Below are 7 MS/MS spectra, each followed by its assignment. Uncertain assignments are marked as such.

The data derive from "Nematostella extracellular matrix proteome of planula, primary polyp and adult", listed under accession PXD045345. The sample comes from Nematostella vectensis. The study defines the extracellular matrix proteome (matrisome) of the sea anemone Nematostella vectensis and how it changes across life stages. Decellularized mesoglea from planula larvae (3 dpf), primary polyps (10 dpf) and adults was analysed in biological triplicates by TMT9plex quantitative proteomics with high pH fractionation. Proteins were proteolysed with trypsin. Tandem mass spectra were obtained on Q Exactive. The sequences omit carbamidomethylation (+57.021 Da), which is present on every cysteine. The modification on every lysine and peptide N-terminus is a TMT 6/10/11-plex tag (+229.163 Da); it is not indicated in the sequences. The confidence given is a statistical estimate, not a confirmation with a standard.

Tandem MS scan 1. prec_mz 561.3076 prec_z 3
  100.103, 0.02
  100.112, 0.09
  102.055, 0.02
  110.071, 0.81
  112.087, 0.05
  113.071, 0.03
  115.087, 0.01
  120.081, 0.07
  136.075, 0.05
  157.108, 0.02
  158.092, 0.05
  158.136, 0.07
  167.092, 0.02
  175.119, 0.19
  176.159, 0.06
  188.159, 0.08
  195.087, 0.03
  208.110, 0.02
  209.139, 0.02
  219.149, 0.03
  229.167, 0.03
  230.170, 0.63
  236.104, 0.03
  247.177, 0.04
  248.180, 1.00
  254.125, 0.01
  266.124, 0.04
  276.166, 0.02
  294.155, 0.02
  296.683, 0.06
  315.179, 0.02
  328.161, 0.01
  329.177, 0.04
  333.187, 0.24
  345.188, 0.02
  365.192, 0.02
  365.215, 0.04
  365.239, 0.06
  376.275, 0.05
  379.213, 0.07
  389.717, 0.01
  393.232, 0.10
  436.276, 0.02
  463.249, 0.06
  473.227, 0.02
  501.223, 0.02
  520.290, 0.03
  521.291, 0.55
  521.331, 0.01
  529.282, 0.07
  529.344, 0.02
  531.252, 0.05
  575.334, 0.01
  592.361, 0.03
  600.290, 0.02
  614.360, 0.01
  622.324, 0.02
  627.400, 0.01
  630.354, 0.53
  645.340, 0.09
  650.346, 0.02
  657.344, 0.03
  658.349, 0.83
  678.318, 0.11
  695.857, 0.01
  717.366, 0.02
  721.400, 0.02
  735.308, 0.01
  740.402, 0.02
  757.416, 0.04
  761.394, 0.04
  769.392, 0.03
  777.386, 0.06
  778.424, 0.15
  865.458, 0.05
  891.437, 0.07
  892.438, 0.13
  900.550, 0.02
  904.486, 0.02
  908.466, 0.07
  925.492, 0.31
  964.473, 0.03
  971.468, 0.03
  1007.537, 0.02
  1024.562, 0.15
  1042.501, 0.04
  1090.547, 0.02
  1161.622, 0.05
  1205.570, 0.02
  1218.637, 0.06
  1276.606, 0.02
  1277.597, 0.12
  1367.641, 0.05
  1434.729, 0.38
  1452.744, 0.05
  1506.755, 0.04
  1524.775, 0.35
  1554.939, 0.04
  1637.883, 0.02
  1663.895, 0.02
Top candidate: YQHVFDASEK
ID confidence: probable, 90%
Share of listed intensity explained: 53%
Bond coverage: 7 of 9
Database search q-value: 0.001
Source protein: DUF4549 domain-containing protein (NEMVEDRAFT_v1g209013, A7S9W2)
Fragment assignments: b(3) at 658.349; immonium H at 110.071; intact tag at 230.170; b(2) at 521.291; a(3) at 630.354; y(6) at 925.492; y(5) at 778.424; y(7) at 1024.562; b(1) at 393.232; y(9)++ at 645.340; b(4)++ at 379.213; y(6)-NH3 at 908.466; immonium F at 120.081; y(3)++ at 296.683; y(6)++ at 463.249; a(1) at 365.239; immonium Y at 136.075; y(1) at 376.275; y(8) at 1161.622; b(4) at 757.416; y(5)-NH3 at 761.394; int QH at 266.124; y(3) at 592.361; b(5) at 904.486; int QHV at 365.192; y(7)-NH3 at 1007.537; immonium E at 102.055; b(4)-NH3 at 740.402; b(7) at 1090.547; y(5)++ at 389.717; y(3)-NH3 at 575.334

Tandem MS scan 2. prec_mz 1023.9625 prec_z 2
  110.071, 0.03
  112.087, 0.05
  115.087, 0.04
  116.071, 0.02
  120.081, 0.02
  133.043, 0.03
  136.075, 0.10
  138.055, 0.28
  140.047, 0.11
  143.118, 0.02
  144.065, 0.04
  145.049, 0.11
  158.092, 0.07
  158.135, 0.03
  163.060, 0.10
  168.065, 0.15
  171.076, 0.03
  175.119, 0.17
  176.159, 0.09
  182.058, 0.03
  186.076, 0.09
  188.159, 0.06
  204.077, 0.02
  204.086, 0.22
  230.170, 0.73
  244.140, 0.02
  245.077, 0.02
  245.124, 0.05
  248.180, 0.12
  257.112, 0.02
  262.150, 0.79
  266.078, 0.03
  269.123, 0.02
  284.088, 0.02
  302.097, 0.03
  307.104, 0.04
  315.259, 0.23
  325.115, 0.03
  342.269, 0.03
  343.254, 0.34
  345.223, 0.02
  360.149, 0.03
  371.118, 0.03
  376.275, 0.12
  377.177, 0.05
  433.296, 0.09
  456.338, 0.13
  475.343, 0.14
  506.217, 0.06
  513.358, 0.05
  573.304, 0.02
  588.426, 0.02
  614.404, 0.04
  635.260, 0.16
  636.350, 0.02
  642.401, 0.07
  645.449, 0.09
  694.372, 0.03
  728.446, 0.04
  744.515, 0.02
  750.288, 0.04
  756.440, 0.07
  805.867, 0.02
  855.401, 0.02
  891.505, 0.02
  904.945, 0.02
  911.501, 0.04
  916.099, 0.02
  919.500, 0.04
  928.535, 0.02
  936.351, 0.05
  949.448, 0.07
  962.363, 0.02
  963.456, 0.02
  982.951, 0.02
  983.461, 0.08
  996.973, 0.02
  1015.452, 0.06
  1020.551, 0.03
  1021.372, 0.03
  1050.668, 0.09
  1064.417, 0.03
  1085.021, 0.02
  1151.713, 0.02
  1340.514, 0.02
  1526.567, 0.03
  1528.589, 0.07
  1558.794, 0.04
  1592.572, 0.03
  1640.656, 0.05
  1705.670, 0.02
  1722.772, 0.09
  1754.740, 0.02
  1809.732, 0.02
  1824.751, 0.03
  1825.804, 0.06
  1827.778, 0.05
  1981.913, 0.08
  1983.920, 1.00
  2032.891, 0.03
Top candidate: ILGENYTM[Oxidation]EDEEDSR selected as M+1
ID confidence: secure, 99%
Share of listed intensity explained: 42%
Bond coverage: 13 of 14
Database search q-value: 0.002
Source protein: 116 kDa U5 small nuclear ribonucleoprotein component (NEMVEDRAFT_v1g189775, A7SGZ8)
Fragment assignments: y(2) at 262.150; intact tag at 230.170; b(1) at 343.254; a(1) at 315.259; y(1) at 175.119; y(5) at 635.260; b(2) at 456.338; immonium Y at 136.075; y(1)-NH3 at 158.092; b(5) at 756.440; b(4) at 642.401; y(4) at 506.217; y(3) at 377.177; immonium R-NH3 at 112.087; y(2)-NH3 at 245.124; b(3) at 513.358; a(5) at 728.446; b(6) at 919.500; a(4) at 614.404; y(6) at 750.288; b(7) at 1020.551; y(3)-NH3 at 360.149; a(6) at 891.505; y(11)-CH4SO at 1340.514; y(8)-CH4SO at 962.363; y(2)-H2O at 244.140

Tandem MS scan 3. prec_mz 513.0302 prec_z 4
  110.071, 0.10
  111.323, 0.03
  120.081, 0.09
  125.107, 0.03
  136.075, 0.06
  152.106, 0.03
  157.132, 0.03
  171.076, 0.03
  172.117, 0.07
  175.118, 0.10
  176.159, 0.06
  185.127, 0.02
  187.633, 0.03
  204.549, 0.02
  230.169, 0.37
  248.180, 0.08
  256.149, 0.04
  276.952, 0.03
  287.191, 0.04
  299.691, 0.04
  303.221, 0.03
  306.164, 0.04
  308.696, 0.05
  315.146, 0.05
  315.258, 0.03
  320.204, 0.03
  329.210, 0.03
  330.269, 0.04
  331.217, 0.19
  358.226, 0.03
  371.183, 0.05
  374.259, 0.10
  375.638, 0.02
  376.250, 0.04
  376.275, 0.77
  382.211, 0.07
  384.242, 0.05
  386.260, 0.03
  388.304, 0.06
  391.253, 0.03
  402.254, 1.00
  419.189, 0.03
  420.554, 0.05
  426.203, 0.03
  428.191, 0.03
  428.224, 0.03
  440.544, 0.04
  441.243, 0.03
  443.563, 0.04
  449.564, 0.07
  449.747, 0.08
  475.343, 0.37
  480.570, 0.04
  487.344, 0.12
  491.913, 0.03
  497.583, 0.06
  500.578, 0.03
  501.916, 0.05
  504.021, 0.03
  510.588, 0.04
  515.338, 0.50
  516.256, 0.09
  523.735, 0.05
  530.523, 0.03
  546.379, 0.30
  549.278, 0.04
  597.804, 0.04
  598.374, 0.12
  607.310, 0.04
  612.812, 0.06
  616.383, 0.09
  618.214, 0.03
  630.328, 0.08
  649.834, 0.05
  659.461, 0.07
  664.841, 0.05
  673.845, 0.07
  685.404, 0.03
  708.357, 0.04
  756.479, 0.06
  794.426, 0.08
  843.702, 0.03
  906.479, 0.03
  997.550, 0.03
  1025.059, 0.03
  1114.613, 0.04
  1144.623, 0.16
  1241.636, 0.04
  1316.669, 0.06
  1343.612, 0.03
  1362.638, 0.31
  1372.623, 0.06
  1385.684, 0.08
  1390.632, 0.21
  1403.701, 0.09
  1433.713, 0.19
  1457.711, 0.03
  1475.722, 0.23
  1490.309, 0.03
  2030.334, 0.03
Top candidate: no confident match

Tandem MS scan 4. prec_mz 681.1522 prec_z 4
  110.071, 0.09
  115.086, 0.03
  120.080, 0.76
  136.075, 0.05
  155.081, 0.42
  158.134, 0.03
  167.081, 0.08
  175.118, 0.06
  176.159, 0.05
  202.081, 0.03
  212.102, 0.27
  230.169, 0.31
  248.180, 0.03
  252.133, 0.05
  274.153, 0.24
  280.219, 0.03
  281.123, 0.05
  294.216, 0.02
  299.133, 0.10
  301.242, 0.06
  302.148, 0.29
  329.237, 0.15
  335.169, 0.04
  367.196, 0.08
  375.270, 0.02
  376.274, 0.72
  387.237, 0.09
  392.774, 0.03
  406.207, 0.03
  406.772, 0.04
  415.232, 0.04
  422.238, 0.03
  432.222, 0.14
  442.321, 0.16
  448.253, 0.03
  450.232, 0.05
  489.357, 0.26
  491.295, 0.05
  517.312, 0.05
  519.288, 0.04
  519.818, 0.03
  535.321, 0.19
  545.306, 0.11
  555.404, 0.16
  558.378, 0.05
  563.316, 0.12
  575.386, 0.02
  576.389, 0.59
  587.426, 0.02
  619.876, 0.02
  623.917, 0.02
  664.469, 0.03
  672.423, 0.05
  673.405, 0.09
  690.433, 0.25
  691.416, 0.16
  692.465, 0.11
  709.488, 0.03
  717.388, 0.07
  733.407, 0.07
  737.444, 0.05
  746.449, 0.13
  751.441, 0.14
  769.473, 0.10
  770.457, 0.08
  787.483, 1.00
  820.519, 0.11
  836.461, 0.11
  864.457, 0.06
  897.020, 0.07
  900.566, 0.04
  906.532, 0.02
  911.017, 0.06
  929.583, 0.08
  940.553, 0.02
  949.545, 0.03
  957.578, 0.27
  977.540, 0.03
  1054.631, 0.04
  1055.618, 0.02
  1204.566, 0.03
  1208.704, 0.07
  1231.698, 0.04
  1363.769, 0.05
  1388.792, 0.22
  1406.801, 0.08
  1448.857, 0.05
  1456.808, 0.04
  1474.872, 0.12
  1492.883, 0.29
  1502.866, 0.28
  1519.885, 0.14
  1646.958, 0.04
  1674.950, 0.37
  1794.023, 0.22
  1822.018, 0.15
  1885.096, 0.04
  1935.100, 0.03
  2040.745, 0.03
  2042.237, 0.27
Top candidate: VILHQHPPGPTIPGFLPNSLK selected as M+1
ID confidence: probable, 90%
Share of listed intensity explained: 65%
Bond coverage: 16 of 20
Source protein: Failed axon connections homolog (NEMVEDRAFT_v1g98829, A7RZI7)
Fragment assignments: y(5) at 787.483; immonium F at 120.080; y(1) at 376.274; y(3) at 576.389; int PG at 155.081; intact tag at 230.169; int PGF at 302.148; b(12)-NH3 at 1502.866; int PN at 212.102; b(6) at 957.578; y(2) at 489.357; y(4) at 690.433; b(11)-H2O at 1388.792; b(2) at 442.321; b(3) at 555.404; b(1) at 329.237; b(12) at 1519.885; b(12)-H2O++ at 751.441; int PPGPTI at 563.316; b(4) at 692.465; b(5) at 820.519; y(5)-H2O at 769.473; int PNS at 299.133; immonium H at 110.071; y(4)-NH3 at 673.405; a(6) at 929.583; y(5)-NH3 at 770.457; b(11) at 1406.801; b(9) at 1208.704; a(1) at 301.242; b(15)++ at 911.017; int PNS-H2O at 281.123; y(4)-H2O at 672.423; int PPG at 252.133; int PPGPT at 450.232; y(3)-H2O at 558.378; b(7) at 1054.631; y(6) at 900.566; int IPGF at 415.232; a(4) at 664.469; int NS at 202.081; b(6)-NH3 at 940.553

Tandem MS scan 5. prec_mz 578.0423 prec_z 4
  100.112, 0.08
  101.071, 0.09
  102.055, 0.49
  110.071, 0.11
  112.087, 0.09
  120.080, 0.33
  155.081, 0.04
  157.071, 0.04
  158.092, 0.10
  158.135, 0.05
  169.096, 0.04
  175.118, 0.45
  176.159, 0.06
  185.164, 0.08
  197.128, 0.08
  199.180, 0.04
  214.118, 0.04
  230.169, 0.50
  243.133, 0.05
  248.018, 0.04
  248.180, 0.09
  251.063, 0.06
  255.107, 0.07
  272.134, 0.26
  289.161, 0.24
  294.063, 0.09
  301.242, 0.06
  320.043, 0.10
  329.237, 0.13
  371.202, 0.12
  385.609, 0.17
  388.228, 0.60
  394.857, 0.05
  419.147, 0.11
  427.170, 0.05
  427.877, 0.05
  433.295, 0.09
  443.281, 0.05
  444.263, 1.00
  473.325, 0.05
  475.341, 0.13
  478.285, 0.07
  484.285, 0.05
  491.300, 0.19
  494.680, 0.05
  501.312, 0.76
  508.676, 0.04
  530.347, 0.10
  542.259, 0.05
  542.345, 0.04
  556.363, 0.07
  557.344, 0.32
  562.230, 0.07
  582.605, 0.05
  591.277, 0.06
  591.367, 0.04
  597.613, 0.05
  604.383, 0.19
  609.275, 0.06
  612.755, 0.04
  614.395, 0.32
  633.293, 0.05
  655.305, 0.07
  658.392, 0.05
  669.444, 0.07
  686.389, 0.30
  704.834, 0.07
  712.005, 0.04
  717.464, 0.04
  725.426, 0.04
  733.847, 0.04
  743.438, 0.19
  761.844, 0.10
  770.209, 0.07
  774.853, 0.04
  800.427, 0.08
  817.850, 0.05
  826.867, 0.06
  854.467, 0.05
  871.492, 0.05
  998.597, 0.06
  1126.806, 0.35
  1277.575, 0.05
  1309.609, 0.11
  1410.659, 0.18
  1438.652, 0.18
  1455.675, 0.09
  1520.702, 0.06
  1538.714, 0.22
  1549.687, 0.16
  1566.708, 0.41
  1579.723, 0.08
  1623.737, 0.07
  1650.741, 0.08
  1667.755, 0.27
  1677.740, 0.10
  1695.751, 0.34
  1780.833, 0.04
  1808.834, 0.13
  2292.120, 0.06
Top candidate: VDLENTLEQEQELLVNR and a calcium ion in place of two protons (+37.947 Da), position not fixed by the fragments
ID confidence: probable, 90%
Fragment assignments: b(2) at 444.263; y(4) at 501.312; y(3) at 388.228; intact tag at 230.169; immonium E at 102.055; y(1) at 175.118; b(11) at 1566.708; b(12) at 1695.751; y(5) at 614.395; b(3) at 557.344; b(4) at 686.389; a(12) at 1667.755; y(2)-NH3 at 272.134; y(2) at 289.161; a(11) at 1538.714; y(6) at 743.438; a(10) at 1410.659; b(10) at 1438.652; b(11)-NH3 at 1549.687; b(13) at 1808.834; b(1) at 329.237; y(3)-NH3 at 371.202; b(9) at 1309.609; y(1)-NH3 at 158.092; b(12)-H2O at 1677.740; immonium R-NH3 at 112.087; immonium Q at 101.071; b(5) at 800.427; y(11)++ at 704.834; a(1) at 301.242; y(10)-H2O at 1277.575; y(7)-NH3 at 854.467; a(4) at 658.392; y(7) at 871.492; int LE at 243.133; y(4)-NH3 at 484.285; y(6)-H2O at 725.426; int VN at 214.118; a(13) at 1780.833

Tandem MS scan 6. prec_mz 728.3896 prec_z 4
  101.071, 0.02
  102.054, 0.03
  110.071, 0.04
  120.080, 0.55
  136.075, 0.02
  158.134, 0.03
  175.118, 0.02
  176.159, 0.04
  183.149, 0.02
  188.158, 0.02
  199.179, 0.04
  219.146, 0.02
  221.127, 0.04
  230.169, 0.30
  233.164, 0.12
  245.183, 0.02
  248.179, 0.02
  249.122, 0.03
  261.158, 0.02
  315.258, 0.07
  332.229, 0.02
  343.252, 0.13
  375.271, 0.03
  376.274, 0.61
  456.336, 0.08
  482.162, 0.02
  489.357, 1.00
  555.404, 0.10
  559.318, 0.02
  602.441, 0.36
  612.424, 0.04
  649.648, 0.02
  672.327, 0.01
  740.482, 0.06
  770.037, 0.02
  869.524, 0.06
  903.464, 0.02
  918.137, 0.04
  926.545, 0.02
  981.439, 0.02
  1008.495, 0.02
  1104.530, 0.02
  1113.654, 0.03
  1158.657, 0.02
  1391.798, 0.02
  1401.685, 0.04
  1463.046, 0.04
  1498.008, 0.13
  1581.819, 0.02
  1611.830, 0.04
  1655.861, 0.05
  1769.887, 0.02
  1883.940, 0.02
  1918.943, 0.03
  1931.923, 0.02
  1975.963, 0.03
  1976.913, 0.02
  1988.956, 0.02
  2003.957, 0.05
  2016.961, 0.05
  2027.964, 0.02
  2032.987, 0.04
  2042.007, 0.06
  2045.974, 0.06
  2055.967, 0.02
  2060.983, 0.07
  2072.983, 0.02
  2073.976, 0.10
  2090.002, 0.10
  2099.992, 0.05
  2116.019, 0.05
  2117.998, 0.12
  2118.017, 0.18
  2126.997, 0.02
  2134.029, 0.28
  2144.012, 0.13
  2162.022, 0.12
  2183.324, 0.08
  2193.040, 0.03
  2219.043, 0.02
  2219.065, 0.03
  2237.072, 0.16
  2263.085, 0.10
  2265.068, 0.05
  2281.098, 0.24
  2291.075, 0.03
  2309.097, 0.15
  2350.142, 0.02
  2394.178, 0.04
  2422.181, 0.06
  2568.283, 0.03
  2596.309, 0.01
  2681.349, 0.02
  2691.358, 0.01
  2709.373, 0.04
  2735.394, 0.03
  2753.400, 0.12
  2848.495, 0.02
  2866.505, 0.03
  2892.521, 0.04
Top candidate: none found

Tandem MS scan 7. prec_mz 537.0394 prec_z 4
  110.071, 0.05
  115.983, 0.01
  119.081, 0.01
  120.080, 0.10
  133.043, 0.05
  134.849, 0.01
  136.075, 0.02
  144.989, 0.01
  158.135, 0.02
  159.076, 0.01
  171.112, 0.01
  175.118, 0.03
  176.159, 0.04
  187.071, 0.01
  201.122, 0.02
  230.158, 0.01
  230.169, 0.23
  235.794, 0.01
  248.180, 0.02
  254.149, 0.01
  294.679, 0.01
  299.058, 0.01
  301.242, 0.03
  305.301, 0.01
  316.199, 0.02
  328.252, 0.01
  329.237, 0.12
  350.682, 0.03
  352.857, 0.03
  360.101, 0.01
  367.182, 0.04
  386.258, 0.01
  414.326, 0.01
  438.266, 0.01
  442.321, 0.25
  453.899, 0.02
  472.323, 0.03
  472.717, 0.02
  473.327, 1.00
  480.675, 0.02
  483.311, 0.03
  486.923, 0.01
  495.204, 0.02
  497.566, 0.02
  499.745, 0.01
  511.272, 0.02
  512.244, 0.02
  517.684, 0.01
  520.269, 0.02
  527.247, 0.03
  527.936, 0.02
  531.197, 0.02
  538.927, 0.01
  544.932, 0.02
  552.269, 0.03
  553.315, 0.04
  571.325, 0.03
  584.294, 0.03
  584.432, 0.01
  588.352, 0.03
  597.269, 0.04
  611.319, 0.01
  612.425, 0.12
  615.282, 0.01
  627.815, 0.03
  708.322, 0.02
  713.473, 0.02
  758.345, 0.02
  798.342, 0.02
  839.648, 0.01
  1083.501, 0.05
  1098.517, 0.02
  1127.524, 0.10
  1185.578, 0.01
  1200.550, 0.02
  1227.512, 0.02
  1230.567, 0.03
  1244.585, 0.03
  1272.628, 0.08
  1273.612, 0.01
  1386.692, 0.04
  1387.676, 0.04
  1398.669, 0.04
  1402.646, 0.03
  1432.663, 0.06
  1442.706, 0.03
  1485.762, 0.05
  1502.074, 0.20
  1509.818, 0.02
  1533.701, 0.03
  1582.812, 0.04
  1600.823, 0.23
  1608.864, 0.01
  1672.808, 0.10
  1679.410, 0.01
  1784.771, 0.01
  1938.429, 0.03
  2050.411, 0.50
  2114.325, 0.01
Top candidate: VLAVTCSEFIVADPK, carrying a calcium ion in place of two protons (+37.947 Da) at an undetermined site
ID confidence: probable, 90%
Source protein: Uncharacterized protein (NEMVEDRAFT_v1g177548, A7RGF6)
Fragment assignments: y(2) at 473.327; b(2) at 442.321; intact tag at 230.169; b(1) at 329.237; b(4) at 612.425; b(8) at 1127.524; b(13) at 1672.808; immonium F at 120.080; y(9) at 1272.628; y(10) at 1432.663; immonium C(cam) at 133.043; b(10) at 1387.676; y(9)-H2O++ at 627.815; a(1) at 301.242; y(11) at 1533.701; y(3) at 588.352; y(8)-H2O++ at 584.294; y(3)-NH3 at 571.325; y(11)-H2O++ at 758.345; int VT at 201.122; b(5) at 713.473; y(10)-NH3++ at 708.322; int AD-CO at 159.076; a(2) at 414.326; a(4) at 584.432; int AV at 171.112; y(3)++ at 294.679; int AD at 187.071